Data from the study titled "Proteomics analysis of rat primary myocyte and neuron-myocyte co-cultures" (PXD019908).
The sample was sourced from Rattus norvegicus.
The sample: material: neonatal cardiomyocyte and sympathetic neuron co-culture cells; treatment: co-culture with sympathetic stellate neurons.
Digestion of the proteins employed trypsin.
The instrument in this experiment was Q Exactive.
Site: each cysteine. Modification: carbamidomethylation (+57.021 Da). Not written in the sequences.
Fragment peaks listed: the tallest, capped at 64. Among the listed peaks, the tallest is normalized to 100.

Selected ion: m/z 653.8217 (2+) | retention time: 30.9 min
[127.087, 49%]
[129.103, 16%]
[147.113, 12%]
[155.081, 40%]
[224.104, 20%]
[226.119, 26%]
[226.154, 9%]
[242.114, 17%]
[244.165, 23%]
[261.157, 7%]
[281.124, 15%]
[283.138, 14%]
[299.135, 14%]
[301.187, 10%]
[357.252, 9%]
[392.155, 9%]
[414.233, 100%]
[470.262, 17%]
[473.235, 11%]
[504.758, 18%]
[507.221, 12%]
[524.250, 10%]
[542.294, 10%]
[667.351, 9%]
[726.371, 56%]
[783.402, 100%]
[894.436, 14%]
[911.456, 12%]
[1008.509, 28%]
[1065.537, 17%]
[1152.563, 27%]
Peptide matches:
#1 GPSGPQGPSGAP(+15.99)GPK | 90%
Mods: oxidation on P12
Molecular formula: C55H87N17O20
Error: -1.9 ppm
Share of listed intensity explained: 91%
Source protein: Collagen alpha-1(I) chain (Col1a1, P02454)
Position in protein: 405-419
Protein's organism: Rattus norvegicus
Peak annotations: 127.087 = a2, 129.103 = y1-H2O, 147.113 = y1, 155.081 = b2, 224.104 = b3-H2O, 226.119 = int PQ, 226.154 = y2-H2O, 242.114 = b3, 244.165 = y2, 281.124 = b4-H2O, 283.138 = int GPQ, 299.135 = b4, 301.187 = y3, 414.233 = y4, 504.758 = y11++, 507.221 = b6-NH3, 524.250 = b6, 542.294 = y6, 726.371 = y8, 783.402 = y9, 894.436 = y10-NH3, 911.456 = y10, 1008.509 = y11, 1065.537 = y12, 1152.563 = y13